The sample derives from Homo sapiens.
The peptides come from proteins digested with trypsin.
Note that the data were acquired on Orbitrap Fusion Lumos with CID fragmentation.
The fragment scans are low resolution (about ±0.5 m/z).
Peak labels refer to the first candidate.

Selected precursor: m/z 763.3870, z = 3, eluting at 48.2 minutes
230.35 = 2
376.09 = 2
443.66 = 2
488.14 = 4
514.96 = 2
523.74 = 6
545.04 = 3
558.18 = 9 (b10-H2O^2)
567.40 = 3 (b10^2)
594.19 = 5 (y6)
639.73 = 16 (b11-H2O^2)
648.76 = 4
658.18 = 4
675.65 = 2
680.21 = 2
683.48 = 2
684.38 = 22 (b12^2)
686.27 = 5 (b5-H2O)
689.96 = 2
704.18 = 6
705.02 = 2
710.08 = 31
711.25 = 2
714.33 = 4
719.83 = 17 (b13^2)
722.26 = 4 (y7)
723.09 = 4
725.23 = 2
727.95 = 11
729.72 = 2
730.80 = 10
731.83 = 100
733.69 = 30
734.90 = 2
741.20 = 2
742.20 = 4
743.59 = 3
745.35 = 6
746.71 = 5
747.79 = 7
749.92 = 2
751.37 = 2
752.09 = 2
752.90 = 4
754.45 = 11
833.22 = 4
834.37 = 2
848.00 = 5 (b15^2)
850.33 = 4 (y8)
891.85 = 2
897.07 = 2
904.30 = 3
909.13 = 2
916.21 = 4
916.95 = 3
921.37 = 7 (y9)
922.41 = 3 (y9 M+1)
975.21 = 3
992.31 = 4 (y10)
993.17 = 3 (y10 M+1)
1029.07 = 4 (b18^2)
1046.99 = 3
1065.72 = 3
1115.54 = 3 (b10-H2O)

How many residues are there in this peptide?
A total of 21 residues.

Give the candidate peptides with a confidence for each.
[TMT6plex]-TQSSASLAASYAAQQHPQAAA (0.99)